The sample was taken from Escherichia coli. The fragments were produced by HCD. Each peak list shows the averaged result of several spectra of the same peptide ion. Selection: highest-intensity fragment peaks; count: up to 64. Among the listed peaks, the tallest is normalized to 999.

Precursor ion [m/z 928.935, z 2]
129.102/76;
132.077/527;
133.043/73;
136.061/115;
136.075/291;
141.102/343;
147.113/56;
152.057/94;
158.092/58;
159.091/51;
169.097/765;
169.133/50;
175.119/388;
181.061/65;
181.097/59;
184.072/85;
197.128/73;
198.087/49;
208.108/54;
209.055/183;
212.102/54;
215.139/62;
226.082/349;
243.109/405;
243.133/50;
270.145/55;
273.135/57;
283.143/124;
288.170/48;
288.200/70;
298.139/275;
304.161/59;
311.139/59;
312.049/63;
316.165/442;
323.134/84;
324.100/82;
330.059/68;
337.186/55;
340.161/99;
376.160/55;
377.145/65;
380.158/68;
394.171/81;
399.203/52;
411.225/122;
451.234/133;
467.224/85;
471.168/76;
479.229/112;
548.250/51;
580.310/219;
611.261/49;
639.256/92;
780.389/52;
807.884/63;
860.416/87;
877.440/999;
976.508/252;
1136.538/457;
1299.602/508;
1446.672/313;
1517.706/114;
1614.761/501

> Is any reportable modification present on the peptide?
Yes, it has carbamidomethylation on C7.

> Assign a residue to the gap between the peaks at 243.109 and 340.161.
Delta = 97.052; match: proline (P) (residue mass 97.053).

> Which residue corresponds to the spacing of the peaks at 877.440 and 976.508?
The distance between the peaks is 99.068, which fits the residue mass of valine (V), 99.068.

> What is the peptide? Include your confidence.
NQPAFYC[Carbamidomethyl]VPAELYER
Chance of being right: 0.99
Also possible: none in contention

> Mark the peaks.
imm(C(cam)) 133.043
imm(Y) 136.075
int PA-CO 141.102
y_1-NH3 158.092
int PA 169.097
int VP-CO 169.133
y_1 175.119
int VP 197.128
int EL-CO 215.139
b_2-NH3 226.082
b_2 243.109
int EL 243.133
int FY-CO 283.143
int PAE 298.139
y_2 304.161
int FY 311.139
int PAF 316.165
b_3-NH3 323.134
int YC[Carbamidomethyl] 324.100
b_3 340.161
b_4-NH3 394.171
int PAEL 411.225
y_3 467.224
int FYC[Carbamidomethyl] 471.168
int PAFY 479.229
y_4 580.310
int PAFYC[Carbamidomethyl] 639.256
y_6 780.389
y_13^2 807.884
y_7-NH3 860.416
y_7 877.440
y_8 976.508
y_9 1136.538
y_10 1299.602
y_11 1446.672
y_12 1517.706
y_13 1614.761

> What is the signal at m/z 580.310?
At m/z 580.310: y_4, corresponding to the last 4 residues (LYER), charge 1+.